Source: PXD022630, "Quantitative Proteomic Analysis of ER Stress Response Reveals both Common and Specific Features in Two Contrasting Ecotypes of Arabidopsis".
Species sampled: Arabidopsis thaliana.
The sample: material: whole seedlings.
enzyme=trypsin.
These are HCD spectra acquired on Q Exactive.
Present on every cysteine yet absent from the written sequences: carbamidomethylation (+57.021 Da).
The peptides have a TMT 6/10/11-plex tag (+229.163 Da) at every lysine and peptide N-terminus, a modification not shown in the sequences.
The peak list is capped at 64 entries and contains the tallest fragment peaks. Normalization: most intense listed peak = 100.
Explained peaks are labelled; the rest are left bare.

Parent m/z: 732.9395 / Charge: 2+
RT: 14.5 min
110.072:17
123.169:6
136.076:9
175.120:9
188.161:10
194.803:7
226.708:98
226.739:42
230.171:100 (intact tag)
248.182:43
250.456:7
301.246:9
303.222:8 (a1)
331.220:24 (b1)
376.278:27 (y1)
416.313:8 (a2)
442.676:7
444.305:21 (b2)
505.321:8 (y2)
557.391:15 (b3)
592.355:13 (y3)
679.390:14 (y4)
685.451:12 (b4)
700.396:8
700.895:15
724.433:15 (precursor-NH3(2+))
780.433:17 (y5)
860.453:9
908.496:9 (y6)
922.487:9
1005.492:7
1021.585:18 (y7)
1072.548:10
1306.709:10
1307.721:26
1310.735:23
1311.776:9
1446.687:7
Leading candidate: TIIQTSSEK [fairly high]
Modifications: only the fixed ones; Calculated mass: 1463.8601 Da; Precursor mass error: +3.0 ppm; Bonds covered: 8 of 8; Neutral mass: 1463.864 Da